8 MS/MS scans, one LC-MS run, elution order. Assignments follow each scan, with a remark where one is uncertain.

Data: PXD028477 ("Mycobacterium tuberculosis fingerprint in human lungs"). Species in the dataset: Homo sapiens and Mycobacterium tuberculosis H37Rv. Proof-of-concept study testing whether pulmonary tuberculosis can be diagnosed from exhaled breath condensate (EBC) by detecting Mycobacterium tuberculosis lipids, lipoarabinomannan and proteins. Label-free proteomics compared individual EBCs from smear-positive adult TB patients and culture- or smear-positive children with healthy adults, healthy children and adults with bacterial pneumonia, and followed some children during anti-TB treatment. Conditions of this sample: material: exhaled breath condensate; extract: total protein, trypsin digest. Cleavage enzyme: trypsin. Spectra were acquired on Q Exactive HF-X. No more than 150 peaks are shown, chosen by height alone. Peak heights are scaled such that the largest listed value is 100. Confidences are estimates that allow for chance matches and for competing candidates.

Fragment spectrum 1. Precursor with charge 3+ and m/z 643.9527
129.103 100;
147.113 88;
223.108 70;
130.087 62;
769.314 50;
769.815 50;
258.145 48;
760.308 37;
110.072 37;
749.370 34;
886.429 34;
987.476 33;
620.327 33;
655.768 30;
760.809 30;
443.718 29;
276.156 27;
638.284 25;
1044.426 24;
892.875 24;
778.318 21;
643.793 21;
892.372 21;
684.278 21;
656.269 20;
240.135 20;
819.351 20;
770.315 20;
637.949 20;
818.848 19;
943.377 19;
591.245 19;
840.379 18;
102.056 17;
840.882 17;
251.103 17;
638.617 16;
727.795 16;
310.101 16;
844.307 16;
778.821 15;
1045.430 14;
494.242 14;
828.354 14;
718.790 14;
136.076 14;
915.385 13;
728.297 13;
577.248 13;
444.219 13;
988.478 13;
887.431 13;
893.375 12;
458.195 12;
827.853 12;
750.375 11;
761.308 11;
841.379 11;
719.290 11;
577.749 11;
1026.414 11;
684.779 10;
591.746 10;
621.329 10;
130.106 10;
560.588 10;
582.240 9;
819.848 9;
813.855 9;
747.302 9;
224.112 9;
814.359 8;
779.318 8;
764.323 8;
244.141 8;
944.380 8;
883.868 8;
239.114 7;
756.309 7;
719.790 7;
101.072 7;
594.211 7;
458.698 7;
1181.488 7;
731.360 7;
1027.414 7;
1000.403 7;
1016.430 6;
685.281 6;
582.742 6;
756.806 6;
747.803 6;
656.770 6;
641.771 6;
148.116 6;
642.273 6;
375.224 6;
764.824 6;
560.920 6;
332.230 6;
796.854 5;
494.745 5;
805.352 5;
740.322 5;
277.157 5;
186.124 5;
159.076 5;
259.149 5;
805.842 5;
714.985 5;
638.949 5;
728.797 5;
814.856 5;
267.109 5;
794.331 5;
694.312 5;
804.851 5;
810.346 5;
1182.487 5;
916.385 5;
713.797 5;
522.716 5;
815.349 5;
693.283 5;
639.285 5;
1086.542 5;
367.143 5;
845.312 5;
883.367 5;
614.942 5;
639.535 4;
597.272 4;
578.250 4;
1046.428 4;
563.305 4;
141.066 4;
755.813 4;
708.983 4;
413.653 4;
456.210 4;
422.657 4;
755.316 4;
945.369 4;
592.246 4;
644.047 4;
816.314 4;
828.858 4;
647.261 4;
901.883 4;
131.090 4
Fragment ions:
mz,ion
129.103,y1-H2O
147.113,y1
223.108,internal-SY-CO
130.087,y1-NH3
769.314,b13-H2O^2
769.815,b13-H2O^2+i
258.145,y2-H2O
110.072,imm(H)
749.370,y7
886.429,y8
620.327,y6
655.768,b10^2
443.718,y8^2
276.156,y2
638.284,parent-H2O^3+i
1044.426,b8
892.875,b15^2+i
778.318,b13^2
892.372,b15^2
684.278,b11^2
656.269,b10^2+i
819.351,b14-H2O^2+i
770.315,b13-H2O^2+2i
637.949,parent-H2O^3
818.848,b14-H2O^2
591.245,b9^2
102.056,imm(E)
251.103,internal-SY
638.617,parent-H2O^3+2i
727.795,b12^2
778.821,b13^2+i
1045.430,b8+i
494.242,b4
828.354,b14^2+i
718.790,b12-H2O^2
136.076,imm(Y)
728.297,b12^2+i
444.219,y8^2+i
887.431,y8+i
893.375,b15^2+2i
827.853,b14^2
750.375,y7+i
719.290,b12-H2O^2+i
1026.414,b8-H2O
684.779,b11^2+i
591.746,b9^2+i
621.329,y6+i
130.106,y1-H2O+i
582.240,b9-H2O^2
819.848,b14-H2O^2+2i
224.112,internal-SY-CO+i
779.318,b13^2+2i
764.323,b6-H2O
244.141,b2
883.868,b15-NH3^2
239.114,internal-HE-CO
719.790,b12-H2O^2+2i
101.072,imm(Q)
1181.488,b9
731.360,y7-H2O
1027.414,b8-H2O+i
1016.430,a8
685.281,b11^2+2i
582.742,b9-H2O^2+i
656.770,b10^2+2i
148.116,y1+i
375.224,y3
277.157,y2+i
259.149,y2-H2O+i
638.949,parent-H2O^3+3i
728.797,b12^2+2i
267.109,internal-HE
1182.487,b9+i
522.716,b8^2
883.367,b15-H2O^2
1046.428,b8+2i
563.305,y5
592.246,b9^2+2i
828.858,b14^2+2i
647.261,b10-NH3^2
131.090,y1-NH3+i
Candidate sequences: {"RSYSC(+57.02)QVM(+31.99)HEGSTVEK": "very likely, 85%"}
Calculated mass: 1928.8357 Da
Explained intensity: 71%
Bonds covered: 10 of 15
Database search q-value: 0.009

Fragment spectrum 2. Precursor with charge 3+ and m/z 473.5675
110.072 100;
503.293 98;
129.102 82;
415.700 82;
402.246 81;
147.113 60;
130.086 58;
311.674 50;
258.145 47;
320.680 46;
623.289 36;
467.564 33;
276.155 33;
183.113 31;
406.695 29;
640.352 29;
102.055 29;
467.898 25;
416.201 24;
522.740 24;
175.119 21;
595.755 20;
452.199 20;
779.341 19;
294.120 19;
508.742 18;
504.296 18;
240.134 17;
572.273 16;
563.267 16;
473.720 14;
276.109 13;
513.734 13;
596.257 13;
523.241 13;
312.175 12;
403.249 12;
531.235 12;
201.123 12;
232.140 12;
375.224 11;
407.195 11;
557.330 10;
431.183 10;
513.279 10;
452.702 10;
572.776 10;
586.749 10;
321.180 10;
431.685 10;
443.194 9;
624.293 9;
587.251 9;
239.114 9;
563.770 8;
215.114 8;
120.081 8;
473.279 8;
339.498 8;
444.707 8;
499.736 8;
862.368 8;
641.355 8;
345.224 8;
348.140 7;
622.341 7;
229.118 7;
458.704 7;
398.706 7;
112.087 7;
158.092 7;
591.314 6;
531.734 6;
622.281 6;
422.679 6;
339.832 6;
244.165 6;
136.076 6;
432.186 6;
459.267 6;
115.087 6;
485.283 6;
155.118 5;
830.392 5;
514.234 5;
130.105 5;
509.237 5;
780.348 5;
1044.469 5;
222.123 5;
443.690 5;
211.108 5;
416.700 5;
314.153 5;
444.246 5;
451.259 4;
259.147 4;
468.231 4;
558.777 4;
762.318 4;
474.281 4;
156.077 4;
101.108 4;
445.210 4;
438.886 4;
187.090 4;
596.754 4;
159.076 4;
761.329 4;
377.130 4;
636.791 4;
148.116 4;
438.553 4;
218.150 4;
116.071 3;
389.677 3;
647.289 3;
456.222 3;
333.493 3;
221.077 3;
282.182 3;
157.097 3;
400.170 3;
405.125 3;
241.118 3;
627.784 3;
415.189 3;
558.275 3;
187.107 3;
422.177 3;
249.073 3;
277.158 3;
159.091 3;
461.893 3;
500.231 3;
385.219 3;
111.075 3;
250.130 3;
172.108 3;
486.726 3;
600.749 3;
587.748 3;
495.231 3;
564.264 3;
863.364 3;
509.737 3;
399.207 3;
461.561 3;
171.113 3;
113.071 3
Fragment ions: no ion series assigned
Candidate sequences: unknown

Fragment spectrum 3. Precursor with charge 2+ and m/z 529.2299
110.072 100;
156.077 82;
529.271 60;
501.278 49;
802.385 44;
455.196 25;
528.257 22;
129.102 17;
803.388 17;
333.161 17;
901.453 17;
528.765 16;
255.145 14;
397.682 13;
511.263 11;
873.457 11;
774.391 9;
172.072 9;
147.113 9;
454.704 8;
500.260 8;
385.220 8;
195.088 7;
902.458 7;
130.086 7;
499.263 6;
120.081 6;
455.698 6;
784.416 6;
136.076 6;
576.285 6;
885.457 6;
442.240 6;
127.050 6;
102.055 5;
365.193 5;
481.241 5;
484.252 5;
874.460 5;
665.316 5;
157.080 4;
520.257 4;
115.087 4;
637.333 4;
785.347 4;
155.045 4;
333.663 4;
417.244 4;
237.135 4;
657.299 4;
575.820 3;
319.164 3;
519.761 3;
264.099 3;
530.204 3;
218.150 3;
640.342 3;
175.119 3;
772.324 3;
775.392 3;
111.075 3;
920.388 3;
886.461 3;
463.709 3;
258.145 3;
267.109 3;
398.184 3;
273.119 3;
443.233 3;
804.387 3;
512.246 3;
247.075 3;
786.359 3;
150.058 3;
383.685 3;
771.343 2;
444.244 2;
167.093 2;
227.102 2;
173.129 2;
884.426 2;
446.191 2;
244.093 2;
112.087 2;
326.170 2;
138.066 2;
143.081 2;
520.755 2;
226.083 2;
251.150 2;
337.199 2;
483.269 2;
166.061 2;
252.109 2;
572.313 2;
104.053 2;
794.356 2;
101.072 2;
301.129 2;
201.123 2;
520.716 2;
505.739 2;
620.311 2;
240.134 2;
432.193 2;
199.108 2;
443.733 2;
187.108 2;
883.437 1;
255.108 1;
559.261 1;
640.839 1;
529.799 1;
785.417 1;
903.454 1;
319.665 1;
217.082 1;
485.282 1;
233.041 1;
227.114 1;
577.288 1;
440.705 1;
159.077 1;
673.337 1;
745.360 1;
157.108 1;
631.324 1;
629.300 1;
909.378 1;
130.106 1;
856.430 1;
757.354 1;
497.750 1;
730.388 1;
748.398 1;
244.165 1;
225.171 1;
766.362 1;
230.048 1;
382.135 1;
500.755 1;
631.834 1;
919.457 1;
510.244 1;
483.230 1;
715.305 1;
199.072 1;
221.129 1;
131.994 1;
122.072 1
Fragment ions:
mz,ion
110.072,imm(H)
333.161,b6^2
397.682,b7^2
454.704,b8^2
195.088,b2
136.076,imm(Y)
102.055,imm(E)
365.193,b4
665.316,b6
333.663,b6^2+i
264.099,y2
111.075,imm(H)+i
920.388,y8
398.184,b7^2+i
247.075,y2-NH3
150.058,y1
167.093,a2
446.191,b8-NH3^2
337.199,a4
252.109,b3
104.053,imm(M)
794.356,b7
520.716,parent-NH3^2
432.193,y7^2
766.362,a7
510.244,b5-H2O
Candidate sequences: {"HGGLYHENM": "likely, 70%"}

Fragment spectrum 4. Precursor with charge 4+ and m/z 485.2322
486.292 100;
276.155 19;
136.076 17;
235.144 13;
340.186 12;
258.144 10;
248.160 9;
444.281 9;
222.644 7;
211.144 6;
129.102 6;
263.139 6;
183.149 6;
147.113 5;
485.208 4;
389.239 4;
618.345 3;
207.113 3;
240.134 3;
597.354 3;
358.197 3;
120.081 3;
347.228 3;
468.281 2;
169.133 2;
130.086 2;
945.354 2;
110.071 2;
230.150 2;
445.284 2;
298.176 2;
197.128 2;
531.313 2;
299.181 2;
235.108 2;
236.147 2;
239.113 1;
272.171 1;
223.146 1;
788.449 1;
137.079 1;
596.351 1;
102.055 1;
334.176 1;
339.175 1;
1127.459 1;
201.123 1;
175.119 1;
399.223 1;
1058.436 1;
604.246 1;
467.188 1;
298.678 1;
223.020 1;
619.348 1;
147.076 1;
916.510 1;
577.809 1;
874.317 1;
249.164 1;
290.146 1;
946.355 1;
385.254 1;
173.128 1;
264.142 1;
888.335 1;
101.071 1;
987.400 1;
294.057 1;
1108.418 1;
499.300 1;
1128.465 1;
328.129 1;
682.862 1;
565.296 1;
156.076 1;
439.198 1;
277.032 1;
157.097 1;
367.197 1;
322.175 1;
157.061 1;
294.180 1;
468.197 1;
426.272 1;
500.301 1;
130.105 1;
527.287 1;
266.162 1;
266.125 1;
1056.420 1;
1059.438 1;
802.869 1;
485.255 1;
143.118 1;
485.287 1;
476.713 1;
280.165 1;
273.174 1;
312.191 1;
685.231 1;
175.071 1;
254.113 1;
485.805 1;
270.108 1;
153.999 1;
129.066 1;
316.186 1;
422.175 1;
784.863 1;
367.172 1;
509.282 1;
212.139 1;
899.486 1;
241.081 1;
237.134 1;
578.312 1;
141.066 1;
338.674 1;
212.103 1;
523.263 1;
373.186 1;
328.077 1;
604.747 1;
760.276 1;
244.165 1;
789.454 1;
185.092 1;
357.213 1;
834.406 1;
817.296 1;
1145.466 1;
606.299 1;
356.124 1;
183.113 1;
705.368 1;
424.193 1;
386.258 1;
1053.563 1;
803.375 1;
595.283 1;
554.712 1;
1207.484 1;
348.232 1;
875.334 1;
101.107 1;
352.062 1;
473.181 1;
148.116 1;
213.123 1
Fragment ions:
mz,ion
136.076,imm(Y)
235.144,a2
258.144,internal-GLS
248.160,y2
444.281,y4
222.644,y4^2
129.102,y1-H2O
263.139,b2
147.113,y1
618.345,y6
207.113,internal-YA-CO
240.134,internal-GLS-H2O
347.228,y3
169.133,internal-PV-CO
130.086,y1-NH3
110.071,imm(H)
230.150,y2-H2O
445.284,y4+i
298.176,internal-PVT
197.128,internal-PV
531.313,y5
235.108,internal-YA
236.147,a2+i
239.113,internal-TH
223.146,y4^2+i
788.449,y8
137.079,imm(Y)+i
102.055,imm(E)
334.176,b3
201.123,internal-VT
604.246,b10^2
619.348,y6+i
147.076,internal-SS-CO
916.510,y9
577.809,y11^2
249.164,y2+i
173.128,internal-VT-CO
264.142,b2+i
101.071,imm(Q)
294.057,internal-AC(+119.00)
682.862,y13-H2O^2
157.097,internal-SP-CO
157.061,internal-SS-H2O
426.272,y4-H2O
130.105,y1-H2O+i
527.287,y10^2
266.162,y5^2
266.125,internal-HQ
802.869,y14^2
280.165,internal-PVT-H2O
685.231,b5
175.071,internal-SS
367.172,internal-THQ
899.486,y9-NH3
578.312,y11^2+i
604.747,b10^2+i
789.454,y8+i
185.092,internal-SP
357.213,y7-H2O^2
183.113,internal-VT-H2O
424.193,internal-THQG
1053.563,y10
803.375,y14^2+i
1207.484,b10
348.232,y3+i
101.107,imm(K)
352.062,internal-C(+119.00)E
148.116,y1+i
Candidate sequences: {"VYAC(+119.00)EVTHQGLSSPVTK": "very likely, 85%"}
Calculated mass: 1936.9023 Da
Explained intensity: 41%
Bonds covered: 14 of 16
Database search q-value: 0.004

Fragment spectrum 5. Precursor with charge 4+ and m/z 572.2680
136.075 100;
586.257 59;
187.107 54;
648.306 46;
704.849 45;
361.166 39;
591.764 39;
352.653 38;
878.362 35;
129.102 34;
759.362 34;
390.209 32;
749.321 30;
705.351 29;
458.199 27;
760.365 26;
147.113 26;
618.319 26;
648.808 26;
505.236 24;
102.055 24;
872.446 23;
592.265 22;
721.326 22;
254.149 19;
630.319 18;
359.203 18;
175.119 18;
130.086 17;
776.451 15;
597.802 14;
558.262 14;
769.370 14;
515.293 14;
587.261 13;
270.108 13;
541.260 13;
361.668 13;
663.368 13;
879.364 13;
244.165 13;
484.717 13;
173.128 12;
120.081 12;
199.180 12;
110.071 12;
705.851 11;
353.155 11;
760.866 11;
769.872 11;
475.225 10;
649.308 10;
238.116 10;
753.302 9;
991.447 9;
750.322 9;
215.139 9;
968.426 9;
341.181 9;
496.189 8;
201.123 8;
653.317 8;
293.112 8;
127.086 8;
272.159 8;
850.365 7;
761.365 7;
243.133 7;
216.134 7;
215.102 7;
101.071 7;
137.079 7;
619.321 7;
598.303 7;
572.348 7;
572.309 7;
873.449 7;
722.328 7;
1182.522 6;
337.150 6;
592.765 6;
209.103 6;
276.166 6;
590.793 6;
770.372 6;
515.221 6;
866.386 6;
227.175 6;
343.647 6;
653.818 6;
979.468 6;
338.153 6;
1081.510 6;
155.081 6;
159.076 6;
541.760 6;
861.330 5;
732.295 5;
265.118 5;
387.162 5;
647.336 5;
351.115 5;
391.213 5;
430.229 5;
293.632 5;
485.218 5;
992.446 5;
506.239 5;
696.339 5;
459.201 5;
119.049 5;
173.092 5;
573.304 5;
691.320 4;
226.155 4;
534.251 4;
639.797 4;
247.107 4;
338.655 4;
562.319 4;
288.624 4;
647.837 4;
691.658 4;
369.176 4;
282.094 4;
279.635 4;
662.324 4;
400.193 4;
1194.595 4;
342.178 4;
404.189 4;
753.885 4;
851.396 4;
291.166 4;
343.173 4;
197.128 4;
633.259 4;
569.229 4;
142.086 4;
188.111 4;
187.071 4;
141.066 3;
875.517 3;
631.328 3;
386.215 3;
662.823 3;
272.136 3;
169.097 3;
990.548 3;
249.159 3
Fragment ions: no ion series assigned
Candidate sequences: not identified

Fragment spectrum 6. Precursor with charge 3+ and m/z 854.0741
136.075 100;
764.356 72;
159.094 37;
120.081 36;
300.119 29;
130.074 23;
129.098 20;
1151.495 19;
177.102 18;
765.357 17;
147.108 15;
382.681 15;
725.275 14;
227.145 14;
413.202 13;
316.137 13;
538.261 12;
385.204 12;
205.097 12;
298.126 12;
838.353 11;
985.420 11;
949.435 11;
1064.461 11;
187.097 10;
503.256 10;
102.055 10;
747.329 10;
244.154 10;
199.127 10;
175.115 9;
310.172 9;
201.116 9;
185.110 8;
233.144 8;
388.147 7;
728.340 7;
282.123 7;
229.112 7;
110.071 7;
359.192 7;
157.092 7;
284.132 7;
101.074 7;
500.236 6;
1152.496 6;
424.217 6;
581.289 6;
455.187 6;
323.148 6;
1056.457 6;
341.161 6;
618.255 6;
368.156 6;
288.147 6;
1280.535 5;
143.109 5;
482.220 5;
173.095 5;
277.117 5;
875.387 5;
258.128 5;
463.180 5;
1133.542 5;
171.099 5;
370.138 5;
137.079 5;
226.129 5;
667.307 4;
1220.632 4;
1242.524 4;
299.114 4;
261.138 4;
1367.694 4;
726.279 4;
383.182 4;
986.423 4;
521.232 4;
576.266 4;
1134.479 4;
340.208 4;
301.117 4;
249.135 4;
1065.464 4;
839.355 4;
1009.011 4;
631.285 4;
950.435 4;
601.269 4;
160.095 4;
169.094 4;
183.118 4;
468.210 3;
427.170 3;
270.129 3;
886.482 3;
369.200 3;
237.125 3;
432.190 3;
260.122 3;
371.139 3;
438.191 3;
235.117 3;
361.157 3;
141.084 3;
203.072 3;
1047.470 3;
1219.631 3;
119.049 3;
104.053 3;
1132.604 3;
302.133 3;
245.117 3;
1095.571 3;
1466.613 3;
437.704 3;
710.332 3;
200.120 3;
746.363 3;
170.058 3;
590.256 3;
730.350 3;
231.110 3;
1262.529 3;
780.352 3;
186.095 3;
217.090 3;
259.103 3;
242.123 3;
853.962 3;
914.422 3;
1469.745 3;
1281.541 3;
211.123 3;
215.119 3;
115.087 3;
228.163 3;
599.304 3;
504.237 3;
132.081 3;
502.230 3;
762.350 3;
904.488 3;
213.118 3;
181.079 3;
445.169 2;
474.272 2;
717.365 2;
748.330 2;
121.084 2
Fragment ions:
mz,ion
120.081,imm(F)
725.275,y6
838.353,y7
985.420,y8
503.256,y5
102.055,a1
110.071,imm(H)
1056.457,y9
1220.632,b12+i
1242.524,y11
726.279,y6+i
986.423,y8+i
839.355,y7+i
886.482,b9-H2O
1219.631,b12
1132.604,b11
904.488,b9
717.365,b14^2
121.084,imm(F)+i
Candidate sequences: {"EVGTPHGIILDSVDAAFIC(+119.00)PGSSR": "toss-up, 40%"}

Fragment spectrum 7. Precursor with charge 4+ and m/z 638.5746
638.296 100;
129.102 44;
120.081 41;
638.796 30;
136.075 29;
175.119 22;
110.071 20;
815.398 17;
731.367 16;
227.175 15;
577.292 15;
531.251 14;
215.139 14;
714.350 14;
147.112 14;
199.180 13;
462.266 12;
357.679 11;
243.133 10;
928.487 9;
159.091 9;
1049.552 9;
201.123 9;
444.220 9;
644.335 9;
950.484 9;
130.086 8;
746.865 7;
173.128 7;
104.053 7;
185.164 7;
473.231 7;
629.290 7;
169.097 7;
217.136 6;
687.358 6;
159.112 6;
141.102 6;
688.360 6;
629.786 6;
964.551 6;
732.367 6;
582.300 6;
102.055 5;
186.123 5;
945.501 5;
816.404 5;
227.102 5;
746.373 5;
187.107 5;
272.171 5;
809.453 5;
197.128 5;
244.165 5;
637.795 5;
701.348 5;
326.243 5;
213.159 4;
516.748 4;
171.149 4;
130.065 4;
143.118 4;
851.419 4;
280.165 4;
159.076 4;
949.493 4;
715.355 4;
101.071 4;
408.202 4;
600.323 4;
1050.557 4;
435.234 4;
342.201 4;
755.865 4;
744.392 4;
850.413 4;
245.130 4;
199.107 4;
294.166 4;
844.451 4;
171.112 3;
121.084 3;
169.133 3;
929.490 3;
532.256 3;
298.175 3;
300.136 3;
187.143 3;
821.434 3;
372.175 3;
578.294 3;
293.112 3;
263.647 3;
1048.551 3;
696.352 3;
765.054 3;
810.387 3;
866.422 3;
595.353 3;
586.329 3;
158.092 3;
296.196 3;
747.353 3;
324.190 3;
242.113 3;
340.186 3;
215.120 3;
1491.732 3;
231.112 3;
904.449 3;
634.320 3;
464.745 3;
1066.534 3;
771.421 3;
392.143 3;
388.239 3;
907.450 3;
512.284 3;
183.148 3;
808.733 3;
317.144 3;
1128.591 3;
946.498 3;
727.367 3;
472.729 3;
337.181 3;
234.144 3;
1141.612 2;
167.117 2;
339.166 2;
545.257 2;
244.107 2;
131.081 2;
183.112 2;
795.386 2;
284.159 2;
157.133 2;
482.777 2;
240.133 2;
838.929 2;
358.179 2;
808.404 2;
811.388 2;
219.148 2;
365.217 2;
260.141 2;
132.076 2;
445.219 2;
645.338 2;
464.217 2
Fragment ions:
mz,ion
136.075,imm(Y)
175.119,y1
110.071,imm(H)
815.398,y7
577.292,y5
714.350,y6
462.266,y4
357.679,y6^2
928.487,y8
746.865,b12-H2O^2
104.053,imm(M)
102.055,imm(E)
816.404,y7+i
746.373,y13^2
715.355,y6+i
408.202,y7^2
600.323,y11^2
755.865,b12^2
744.392,b6
929.490,y8+i
372.175,internal-LEE
578.294,y5+i
158.092,y1-NH3
747.353,b12-NH3^2
1491.732,y13
904.449,y15^2
634.320,parent-NH3^4
464.745,y8^2
512.284,y9-H2O^2
808.733,y20^3+i
1128.591,y10
727.367,b6-NH3
838.929,y14^2
358.179,y6^2+i
808.404,y20^3
260.141,b2
Candidate sequences: {"KMLEEIMK(+57.02)YEASILTHDSSIR": "likely, 65%"}

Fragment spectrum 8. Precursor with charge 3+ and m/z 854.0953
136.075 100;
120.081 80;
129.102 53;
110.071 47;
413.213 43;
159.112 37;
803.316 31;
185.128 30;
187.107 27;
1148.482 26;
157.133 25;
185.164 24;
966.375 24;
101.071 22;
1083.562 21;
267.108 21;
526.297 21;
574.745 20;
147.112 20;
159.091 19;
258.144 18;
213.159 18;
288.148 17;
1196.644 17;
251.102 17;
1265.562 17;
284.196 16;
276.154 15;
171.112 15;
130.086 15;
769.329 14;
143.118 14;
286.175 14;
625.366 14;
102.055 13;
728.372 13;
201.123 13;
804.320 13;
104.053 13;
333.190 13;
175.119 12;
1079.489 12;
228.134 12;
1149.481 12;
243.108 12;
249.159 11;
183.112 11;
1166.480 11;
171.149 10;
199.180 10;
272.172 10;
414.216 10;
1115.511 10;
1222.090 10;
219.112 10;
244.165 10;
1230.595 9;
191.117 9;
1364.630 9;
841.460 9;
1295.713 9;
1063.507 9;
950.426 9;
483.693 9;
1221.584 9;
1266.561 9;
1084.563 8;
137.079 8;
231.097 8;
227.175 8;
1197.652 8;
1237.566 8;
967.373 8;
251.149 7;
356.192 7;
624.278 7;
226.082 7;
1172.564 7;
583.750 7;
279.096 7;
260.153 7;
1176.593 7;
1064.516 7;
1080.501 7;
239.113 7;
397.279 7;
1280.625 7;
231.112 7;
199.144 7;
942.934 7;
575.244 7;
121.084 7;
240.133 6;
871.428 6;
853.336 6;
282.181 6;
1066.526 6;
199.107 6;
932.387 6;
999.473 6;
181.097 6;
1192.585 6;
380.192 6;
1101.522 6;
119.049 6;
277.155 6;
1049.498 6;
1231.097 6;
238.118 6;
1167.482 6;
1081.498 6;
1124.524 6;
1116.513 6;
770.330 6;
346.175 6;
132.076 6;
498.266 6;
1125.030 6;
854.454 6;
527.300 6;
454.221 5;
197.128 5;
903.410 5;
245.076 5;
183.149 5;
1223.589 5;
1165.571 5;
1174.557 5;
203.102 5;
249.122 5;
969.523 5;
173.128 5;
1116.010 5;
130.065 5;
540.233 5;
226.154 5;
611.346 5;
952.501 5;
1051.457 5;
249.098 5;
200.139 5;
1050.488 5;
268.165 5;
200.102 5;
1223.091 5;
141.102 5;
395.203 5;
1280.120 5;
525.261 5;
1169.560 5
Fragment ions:
mz,ion
136.075,imm(Y)
129.102,y1-H2O
110.071,imm(H)
413.213,y3
803.316,b7
1148.482,b10-H2O
966.375,b8
101.071,imm(Q)
1083.562,y9
526.297,y4
574.745,b10-H2O^2
147.112,y1
258.144,y2-H2O
288.148,b2
1196.644,y10
1265.562,b11
276.154,y2
130.086,y1-NH3
286.175,internal-SVV
625.366,y5
102.055,imm(E)
728.372,y6
804.320,b7+i
104.053,imm(M)
1149.481,b10-H2O+i
414.216,y3+i
1364.630,b12
841.460,y7
1295.713,y11
483.693,b8^2
1266.561,b11+i
1084.563,y9+i
137.079,imm(Y)+i
1197.652,y10+i
1237.566,a11
967.373,b8+i
356.192,internal-LNQ
624.278,b11-H2O^2
583.750,b10^2
260.153,a2
575.244,b10-H2O^2+i
1066.526,y9-NH3
380.192,internal-LHE
277.155,y2+i
527.300,y4+i
969.523,y8
540.233,b9^2
268.165,internal-SVV-H2O
395.203,y3-H2O
Candidate sequences: {"RMPCAEDYLSVVLNQLCVLHEK": "near certain, 99%"}
Calculated mass: 2559.2648 Da
Explained intensity: 45%
Bonds covered: 16 of 21
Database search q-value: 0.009